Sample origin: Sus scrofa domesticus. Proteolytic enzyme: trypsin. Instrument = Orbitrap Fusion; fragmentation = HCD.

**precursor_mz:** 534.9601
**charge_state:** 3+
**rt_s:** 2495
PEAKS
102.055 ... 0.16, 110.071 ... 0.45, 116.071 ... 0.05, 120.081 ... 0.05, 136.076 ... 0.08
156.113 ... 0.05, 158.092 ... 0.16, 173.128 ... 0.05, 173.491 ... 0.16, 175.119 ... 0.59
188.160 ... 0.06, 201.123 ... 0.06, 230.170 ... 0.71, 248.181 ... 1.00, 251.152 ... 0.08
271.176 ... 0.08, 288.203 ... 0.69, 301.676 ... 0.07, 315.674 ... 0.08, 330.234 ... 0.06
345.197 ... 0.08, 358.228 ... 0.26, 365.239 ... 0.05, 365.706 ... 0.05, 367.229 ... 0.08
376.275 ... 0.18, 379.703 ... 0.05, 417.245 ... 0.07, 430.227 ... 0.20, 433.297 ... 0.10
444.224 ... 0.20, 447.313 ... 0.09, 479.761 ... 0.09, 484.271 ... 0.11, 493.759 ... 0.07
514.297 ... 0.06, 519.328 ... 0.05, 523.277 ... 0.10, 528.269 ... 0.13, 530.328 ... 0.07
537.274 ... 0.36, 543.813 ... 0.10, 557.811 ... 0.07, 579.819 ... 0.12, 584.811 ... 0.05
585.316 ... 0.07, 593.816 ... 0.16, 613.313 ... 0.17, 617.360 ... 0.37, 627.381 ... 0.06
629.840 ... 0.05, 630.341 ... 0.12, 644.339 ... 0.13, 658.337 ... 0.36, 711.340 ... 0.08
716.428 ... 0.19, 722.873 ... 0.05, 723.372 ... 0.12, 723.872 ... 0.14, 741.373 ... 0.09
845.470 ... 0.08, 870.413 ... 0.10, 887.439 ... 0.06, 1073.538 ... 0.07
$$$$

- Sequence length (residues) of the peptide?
  The peptide has 11 residues.

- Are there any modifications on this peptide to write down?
  Yes, record a TMT 6/10/11-plex tag on the N-terminus.

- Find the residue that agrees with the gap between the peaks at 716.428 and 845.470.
  The peaks are 129.042 apart, matching glutamate (E) with residue mass 129.043.

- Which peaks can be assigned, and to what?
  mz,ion
175.12,y1 +R
288.20,y2 +I
417.25,y3 +E
530.33,y4 +L
617.36,y5 +S
716.43,y6 +V
845.47,y7 +E
629.84,y10++ +REQ
345.20,b1 +(+229.16)-D
251.15,b2++ +R
630.34,b3 +E
315.67,b3++
379.70,b4++ +Q
887.44,b5 +E
444.22,b5++
493.76,b6++ +V
1073.54,b7 +S
537.27,b7++
593.82,b8++ +L
658.34,b9++ +E
158.09,y1-NH3
271.18,y2-NH3
484.27,b2-NH3
613.31,b3-NH3
741.37,b4-NH3
870.41,b5-NH3
528.27,b7-H2O++
584.81,b8-H2O++
173.13,internal SL-CO
201.12,internal SL
102.06,Imm-E
230.17,cleaved tag
585.32,b8-H2O++ isotope

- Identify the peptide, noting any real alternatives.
  (+229.16)-DREQEVSLEIR
Assignment confidence: 0.99

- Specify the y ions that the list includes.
  y1, y2, y3, y4, y5, y6, y7 and y10.

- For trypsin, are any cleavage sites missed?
  Yes, 1: after R2.

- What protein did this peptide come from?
  Hyaluronan and proteoglycan link protein 3 (HAPLN3, A0A4X1U6R5), residues 234 to 244.

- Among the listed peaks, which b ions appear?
  b1, b2, b3, b4, b5, b6, b7, b8 and b9.